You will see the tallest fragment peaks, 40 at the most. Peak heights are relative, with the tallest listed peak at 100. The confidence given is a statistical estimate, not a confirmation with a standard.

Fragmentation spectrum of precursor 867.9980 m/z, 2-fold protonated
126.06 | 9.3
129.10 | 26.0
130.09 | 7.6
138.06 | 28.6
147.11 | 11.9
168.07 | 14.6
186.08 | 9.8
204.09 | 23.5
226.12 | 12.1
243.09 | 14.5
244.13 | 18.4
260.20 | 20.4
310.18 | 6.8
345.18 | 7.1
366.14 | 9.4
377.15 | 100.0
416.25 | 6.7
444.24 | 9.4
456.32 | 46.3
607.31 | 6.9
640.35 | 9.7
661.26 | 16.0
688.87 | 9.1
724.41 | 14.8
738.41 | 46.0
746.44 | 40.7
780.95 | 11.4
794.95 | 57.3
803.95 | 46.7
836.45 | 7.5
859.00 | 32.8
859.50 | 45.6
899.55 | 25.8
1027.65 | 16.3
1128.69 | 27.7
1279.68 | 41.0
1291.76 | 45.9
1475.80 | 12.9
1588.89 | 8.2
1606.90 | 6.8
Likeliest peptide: KDTVYTKGRVMPVLK (almost certain, 99%)
Mods: none
Calculated mass: 1733.9862 Da
Taxon: Homo sapiens
Precursor neutral mass: 1733.981 Da
Ions assigned:
126.06 | 9.3 <unknown>
129.10 | 26.0 <y1-H2O+>
130.09 | 7.6 <y1-NH3+>
138.06 | 28.6 <unknown>
147.11 | 11.9 <y1+>
168.07 | 14.6 <unknown>
186.08 | 9.8 <unknown>
204.09 | 23.5 <unknown>
226.12 | 12.1 <b2-H2O+>
243.09 | 14.5 <unknown>
244.13 | 18.4 <b2+>
260.20 | 20.4 <y2+>
310.18 | 6.8 <unknown>
345.18 | 7.1 <b3+>
366.14 | 9.4 <unknown>
377.15 | 100.0 <unknown>
416.25 | 6.7 <a4+>
444.24 | 9.4 <b4+>
456.32 | 46.3 <y4+>
607.31 | 6.9 <b5+>
640.35 | 9.7 <b11++>
661.26 | 16.0 <unknown>
688.87 | 9.1 <b12++>
724.41 | 14.8 <unknown>
738.41 | 46.0 <b13++>
746.44 | 40.7 <y13++>
780.95 | 11.4 <unknown>
794.95 | 57.3 <b14++>
803.95 | 46.7 <y14++>
836.45 | 7.5 <b7+>
859.00 | 32.8 <prec-H2O++>
859.50 | 45.6 <prec-NH3++>
899.55 | 25.8 <y8+>
1027.65 | 16.3 <y9+>
1128.69 | 27.7 <y10+>
1279.68 | 41.0 <b11+>
1291.76 | 45.9 <y11+>
1475.80 | 12.9 <b13+>
1588.89 | 8.2 <b14+>
1606.90 | 6.8 <y14+>

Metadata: The sample was sourced from Homo sapiens. Breast milk peptide extracts analysed by HPLC-high resolution MS/MS on a Q Exactive instrument; peptides matched to bovine milk proteins. Fragmentation method: HCD.